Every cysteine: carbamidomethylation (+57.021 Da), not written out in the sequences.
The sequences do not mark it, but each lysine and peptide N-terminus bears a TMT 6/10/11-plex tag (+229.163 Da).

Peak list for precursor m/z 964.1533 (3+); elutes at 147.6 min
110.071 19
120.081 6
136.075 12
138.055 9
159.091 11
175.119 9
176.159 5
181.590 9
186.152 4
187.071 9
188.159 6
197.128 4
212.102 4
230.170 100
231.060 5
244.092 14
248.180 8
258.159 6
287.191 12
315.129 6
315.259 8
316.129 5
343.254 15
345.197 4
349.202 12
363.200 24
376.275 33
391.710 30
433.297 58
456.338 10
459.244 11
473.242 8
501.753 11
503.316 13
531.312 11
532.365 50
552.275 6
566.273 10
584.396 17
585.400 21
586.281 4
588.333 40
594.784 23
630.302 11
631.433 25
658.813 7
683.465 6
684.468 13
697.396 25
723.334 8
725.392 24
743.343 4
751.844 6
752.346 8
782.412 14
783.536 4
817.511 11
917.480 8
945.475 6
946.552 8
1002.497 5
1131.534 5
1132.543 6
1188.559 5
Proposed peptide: GPFGHGYGEGAGEGIDDVEWVVGK
ID confidence: 0.99
Elemental formula: C125[13C]8H194N30[15N]2O40; Theoretical neutral mass: 2889.4339 Da; Backbone bonds with an ion: 19 of 23; Precursor neutral mass: 2889.438 Da; Stretches of unproven order: P2-F3, I15-V18
Annotated peaks:
- 230.170: cleaved tag
- 433.297: y2
- 532.365: y3
- 588.333: b4
- 376.275: y1
- 391.710: b6++
- 631.433: y4
- 697.396: a5
- 725.392: b5
- 363.200: b5++
- 594.784: b10++
- 110.071: imm(H)
- 244.092: internal GEG
- 782.412: b6
- 503.316: a3
- 287.191: b1
- 136.075: imm(Y)
- 159.091: imm(W)
- 501.753: b8++
- 531.312: b3
- 817.511: y5
- 630.302: b11++
- 566.273: b9++
- 187.071: internal GE
- 473.242: b7++
- 946.552: y6
- 752.346: b14++ isotope
- 917.480: a7
- 723.334: b13++
- 658.813: b12++
- 945.475: b7
- 1132.543: b9 isotope
- 751.844: b14++
- 315.129: internal GEGA
- 120.081: imm(F)
- 1188.559: b10
- 231.060: internal DD
- 1131.534: b9
- 1002.497: b8
- 316.129: internal EW

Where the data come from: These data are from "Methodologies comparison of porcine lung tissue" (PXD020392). This one is from Sus scrofa domesticus. Sample conditions: material: lung tissue; tmt mix: control and hydrogen sulfide inhalation lung samples; fraction: fraction 4. The protein sample was treated with trypsin for digestion. The mass spectrometer used was Orbitrap Fusion Lumos, with HCD as the fragmentation method.